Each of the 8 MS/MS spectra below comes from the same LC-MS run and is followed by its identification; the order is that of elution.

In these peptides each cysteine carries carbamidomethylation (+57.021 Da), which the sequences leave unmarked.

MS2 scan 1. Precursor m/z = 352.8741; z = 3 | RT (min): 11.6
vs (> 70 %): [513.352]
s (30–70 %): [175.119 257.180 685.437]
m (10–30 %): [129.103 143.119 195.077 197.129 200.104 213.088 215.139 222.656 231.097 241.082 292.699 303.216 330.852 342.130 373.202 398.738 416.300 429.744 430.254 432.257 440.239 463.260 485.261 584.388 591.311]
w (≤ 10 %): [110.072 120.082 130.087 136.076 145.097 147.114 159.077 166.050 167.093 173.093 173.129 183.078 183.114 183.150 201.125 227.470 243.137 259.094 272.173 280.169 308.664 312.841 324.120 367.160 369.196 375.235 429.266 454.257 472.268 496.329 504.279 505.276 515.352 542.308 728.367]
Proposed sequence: IEETAPLKR - high, 99%
Modifications: none | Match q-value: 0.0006 | Observed mass: 1055.600 Da
Fragment assignments:
y1: 175.119
y2: 303.216
y3: 416.300
y4: 513.352
y4^2+: 257.180
y5: 584.388
y5^2+: 292.699
y6: 685.437
y8^2+: 472.268
b2: 243.137
y4-NH3: 496.329
y7-H2O^2+: 398.738
y8-H2O^2+: 463.260
a2: 215.139
int. TA-CO: 145.097
int. TA: 173.093
int. ET-H2O: 213.088
int. ET: 231.097
int. EE-H2O: 241.082
int. EE: 259.094

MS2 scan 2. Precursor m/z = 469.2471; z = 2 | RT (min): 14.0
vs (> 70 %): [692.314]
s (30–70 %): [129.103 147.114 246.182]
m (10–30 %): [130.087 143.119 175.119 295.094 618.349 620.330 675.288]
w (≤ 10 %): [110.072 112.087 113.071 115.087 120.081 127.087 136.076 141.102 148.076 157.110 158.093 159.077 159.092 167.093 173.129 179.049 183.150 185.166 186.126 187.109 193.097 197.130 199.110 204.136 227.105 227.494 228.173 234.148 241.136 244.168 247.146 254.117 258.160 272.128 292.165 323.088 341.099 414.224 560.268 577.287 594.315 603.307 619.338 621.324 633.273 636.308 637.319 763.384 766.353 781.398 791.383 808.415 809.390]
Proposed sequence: RWAYDVK - high, 98%
Modifications: none | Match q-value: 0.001 | Observed mass: 936.480 Da
Fragment assignments:
y1: 147.114
y2: 246.182
b3: 414.224
b4: 577.287
b5: 692.314
b6: 791.383
y1-H2O: 129.103
y1-NH3: 130.087
b5-NH3: 675.288
a6: 763.384
immonium R-NH3: 112.087
immonium Y: 136.076
immonium W: 159.092

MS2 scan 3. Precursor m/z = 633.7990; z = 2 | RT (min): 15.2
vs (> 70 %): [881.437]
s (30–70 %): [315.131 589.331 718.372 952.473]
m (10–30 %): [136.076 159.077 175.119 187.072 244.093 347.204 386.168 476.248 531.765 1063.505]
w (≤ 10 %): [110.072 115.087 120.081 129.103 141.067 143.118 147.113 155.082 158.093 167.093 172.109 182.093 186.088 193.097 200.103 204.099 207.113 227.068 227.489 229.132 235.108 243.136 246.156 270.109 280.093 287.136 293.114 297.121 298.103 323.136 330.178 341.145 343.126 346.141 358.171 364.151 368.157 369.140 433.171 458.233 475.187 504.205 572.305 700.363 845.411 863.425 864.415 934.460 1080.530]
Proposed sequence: ADQAYELETAR - high, 99%
Modifications: none | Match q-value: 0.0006 | Observed mass: 1265.583 Da
Fragment assignments:
y1: 175.119
y2: 246.156
y3: 347.204
y4: 476.248
y5: 589.331
y6: 718.372
y7: 881.437
y8: 952.473
y9: 1080.530
b2: 187.072
b3: 315.131
b4: 386.168
y1-NH3: 158.093
y2-NH3: 229.132
y3-NH3: 330.178
y4-H2O: 458.233
y5-NH3: 572.305
y6-H2O: 700.363
y7-H2O: 863.425
y7-NH3: 864.415
y8-H2O: 934.460
y9-NH3: 1063.505
y9-H2O^2+: 531.765
b3-H2O: 297.121
b3-NH3: 298.103
b4-H2O: 368.157
b4-NH3: 369.140
a2: 159.077
a3: 287.136
a4: 358.171
int. QA-CO: 172.109
int. QA: 200.103
int. AY-CO: 207.113
int. AY: 235.108
int. EL: 243.136
int. DQ: 244.093
int. YE: 293.114
int. AYE-H2O: 346.141
int. AYE: 364.151
immonium Y: 136.076

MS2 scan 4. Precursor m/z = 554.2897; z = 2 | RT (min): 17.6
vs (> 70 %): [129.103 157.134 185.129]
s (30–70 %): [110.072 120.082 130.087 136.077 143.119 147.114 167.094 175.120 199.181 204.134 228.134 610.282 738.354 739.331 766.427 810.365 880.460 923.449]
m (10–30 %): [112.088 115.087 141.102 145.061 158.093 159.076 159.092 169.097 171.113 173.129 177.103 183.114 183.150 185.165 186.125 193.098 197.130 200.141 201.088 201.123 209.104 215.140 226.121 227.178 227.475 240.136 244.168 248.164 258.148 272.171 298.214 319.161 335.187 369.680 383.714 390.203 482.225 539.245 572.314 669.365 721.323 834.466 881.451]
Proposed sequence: ALLAEAGYDGK - high, 99%
Modifications: none | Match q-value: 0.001 | Observed mass: 1106.565 Da
Fragment assignments:
y1: 147.114
y2: 204.134
y3: 319.161
y4: 482.225
y5: 539.245
y6: 610.282
y7: 739.331
y8: 810.365
y9: 923.449
b2: 185.129
b3: 298.214
y1-H2O: 129.103
y1-NH3: 130.087
y2-H2O: 186.125
y7-H2O: 721.323
a2: 157.134
immonium Y: 136.077

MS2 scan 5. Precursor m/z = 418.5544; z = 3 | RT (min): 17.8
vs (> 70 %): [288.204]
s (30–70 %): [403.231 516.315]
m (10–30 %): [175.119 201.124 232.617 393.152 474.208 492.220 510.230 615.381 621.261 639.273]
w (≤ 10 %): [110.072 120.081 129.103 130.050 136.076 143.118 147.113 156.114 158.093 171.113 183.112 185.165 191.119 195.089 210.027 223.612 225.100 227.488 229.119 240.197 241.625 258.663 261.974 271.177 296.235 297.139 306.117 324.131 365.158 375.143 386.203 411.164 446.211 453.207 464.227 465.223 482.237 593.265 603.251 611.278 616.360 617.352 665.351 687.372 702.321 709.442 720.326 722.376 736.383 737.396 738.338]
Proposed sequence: EGHSVEVIDLR - high, 99%
Modifications: none | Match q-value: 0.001 | Observed mass: 1252.641 Da
Fragment assignments:
y1: 175.119
y2: 288.204
y3: 403.231
y4: 516.315
y4^2+: 258.663
y5: 615.381
b3: 324.131
b4: 411.164
b5: 510.230
b6: 639.273
b7: 738.338
y1-NH3: 158.093
y2-NH3: 271.177
y3-NH3: 386.203
b3-H2O: 306.117
b4-H2O: 393.152
b5-H2O: 492.220
b6-H2O: 621.261
b7-H2O: 720.326
a5: 482.237
a6: 611.278
int. GH: 195.089
int. VE-CO: 201.124
int. HS: 225.100
int. VE: 229.119
int. HSVE: 453.207
immonium H: 110.072

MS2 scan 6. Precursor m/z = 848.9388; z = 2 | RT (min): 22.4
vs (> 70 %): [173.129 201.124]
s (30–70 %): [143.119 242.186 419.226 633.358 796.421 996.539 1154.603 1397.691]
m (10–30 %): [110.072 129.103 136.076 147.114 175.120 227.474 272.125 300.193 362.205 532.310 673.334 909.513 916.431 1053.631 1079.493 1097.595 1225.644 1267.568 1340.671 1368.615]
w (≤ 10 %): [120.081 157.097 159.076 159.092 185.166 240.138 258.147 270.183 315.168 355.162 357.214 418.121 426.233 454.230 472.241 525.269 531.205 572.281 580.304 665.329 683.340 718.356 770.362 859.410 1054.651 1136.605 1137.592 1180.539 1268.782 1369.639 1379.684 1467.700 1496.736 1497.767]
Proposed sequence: SLVGDAGTSLYTIGSQK - high, 99%
Modifications: none | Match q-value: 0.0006 | Observed mass: 1695.863 Da
Fragment assignments:
y1: 147.114
y3: 362.205
y4: 419.226
y5: 532.310
y6: 633.358
y7: 796.421
y8: 909.513
y9: 996.539
y10: 1097.595
y11: 1154.603
y12: 1225.644
y13: 1340.671
y14: 1397.691
b2: 201.124
b3: 300.193
b4: 357.214
b5: 472.241
y1-H2O: 129.103
y2-NH3: 258.147
y11-H2O: 1136.605
y11-NH3: 1137.592
y14-H2O: 1379.684
b5-H2O: 454.230
b6-H2O: 525.269
b8-H2O: 683.340
b9-H2O: 770.362
a2: 173.129
int. VG: 157.097
int. GT: 159.076
int. LVG: 270.183
int. VGD: 272.125
immonium Y: 136.076

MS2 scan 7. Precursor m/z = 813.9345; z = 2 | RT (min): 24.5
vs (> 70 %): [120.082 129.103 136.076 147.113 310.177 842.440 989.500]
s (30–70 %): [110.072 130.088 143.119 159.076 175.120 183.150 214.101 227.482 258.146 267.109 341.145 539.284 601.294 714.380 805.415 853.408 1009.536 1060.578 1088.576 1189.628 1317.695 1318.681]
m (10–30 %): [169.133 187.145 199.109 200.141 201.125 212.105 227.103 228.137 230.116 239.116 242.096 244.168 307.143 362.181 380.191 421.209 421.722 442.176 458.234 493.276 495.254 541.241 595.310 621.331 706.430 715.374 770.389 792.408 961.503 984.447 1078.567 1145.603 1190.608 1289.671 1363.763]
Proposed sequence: RDESIIQFVTQYK - fairly high, 90%
Modifications: none | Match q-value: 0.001 | Observed mass: 1625.854 Da
Fragment assignments:
y1: 147.113
y2: 310.177
y4: 539.284
b5: 601.294
b6: 714.380
b7: 842.440
b7^2+: 421.722
b8: 989.500
b8^2+: 495.254
b9: 1088.576
b10: 1189.628
b10^2+: 595.310
b11: 1317.695
y1-H2O: 129.103
y1-NH3: 130.088
y3-NH3: 421.209
y5-NH3: 621.331
y8-NH3: 1009.536
a9: 1060.578
prec-NH3^2+: 805.415
int. SI: 201.125
int. TQ-H2O: 212.105
int. TQ: 230.116
immonium F: 120.082
immonium Y: 136.076

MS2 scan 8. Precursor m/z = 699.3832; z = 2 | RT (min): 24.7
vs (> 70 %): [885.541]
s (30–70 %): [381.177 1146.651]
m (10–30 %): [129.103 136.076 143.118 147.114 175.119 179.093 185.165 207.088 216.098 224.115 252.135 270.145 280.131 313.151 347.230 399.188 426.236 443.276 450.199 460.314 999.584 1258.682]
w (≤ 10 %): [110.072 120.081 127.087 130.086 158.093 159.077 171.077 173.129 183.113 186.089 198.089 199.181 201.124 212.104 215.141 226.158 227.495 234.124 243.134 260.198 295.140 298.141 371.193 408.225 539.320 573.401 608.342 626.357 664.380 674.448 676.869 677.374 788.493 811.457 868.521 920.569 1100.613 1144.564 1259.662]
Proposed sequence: [Gln->pyro-Glu]-QSVTNPNTIISIK - high, 99%
Modifications: cyclisation to pyroglutamate on the N-terminus | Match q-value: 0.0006 | Observed mass: 1396.752 Da
Fragment assignments:
y1: 147.114
y2: 260.198
y3: 347.230
y4: 460.314
y5: 573.401
y6: 674.448
y7: 788.493
y8: 885.541
y8^2+: 443.276
y9: 999.584
b3: 298.141
b4: 399.188
y1-H2O: 129.103
y1-NH3: 130.086
y8-NH3: 868.521
b3-H2O: 280.131
b4-H2O: 381.177
a2: 171.077
a3: 270.145
a4: 371.193
int. VT-CO: 173.129
int. VT-H2O: 183.113
int. TN-H2O: 198.089
int. VT: 201.124
int. NP: 212.104
int. TI: 215.141
int. TN: 216.098
int. TNP-H2O: 295.140
int. TNP: 313.151
int. PNTI: 426.236
int. PNTII: 539.320
int. PNTIIS: 626.357

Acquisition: Proteins were subjected to digestion with trypsin. Fragment spectra were generated by HCD and measured on Q Exactive HF.